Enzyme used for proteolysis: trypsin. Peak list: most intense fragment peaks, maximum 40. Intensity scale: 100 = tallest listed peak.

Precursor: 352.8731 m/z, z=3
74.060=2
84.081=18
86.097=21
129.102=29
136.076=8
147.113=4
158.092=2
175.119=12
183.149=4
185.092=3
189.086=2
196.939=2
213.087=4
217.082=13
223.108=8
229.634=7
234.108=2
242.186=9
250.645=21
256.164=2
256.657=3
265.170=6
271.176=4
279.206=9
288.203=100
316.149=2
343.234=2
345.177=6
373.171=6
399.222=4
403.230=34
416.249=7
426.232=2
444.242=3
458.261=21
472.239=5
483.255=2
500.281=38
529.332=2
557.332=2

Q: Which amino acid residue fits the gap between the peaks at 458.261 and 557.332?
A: The spacing of 99.071 matches valine (V), whose residue mass is 99.068.

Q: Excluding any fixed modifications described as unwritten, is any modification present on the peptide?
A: Nope.

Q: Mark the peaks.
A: 175.119 -> y1 +R | 288.203 -> y2 +L | 403.230 -> y3 +D | 500.281 -> y4 +P | 250.645 -> y4^2+ | 242.186 -> b2 +LK | 343.234 -> b3 +T | 458.261 -> b4 +D | 229.634 -> b4^2+ | 557.332 -> b5 +V | 158.092 -> y1-NH3 | 271.176 -> y2-NH3 | 483.255 -> y4-NH3 | 529.332 -> a5 | 185.092 -> PD-CO internal | 189.086 -> TD-CO internal | 213.087 -> PD internal | 217.082 -> TD internal | 316.149 -> TDV internal | 345.177 -> KTD internal | 444.242 -> KTDV internal | 74.060 -> imm(T) | 84.081 -> imm(K-NH3) | 86.097 -> imm(L/I)

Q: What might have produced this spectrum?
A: LKTDVPDLR (confident)

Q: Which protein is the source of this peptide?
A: Alpha-aminoadipate reductase (SMACR_01210, A0A8S8ZNX2), residues 153 to 161.

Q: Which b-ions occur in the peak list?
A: b2, b3, b4 and b5.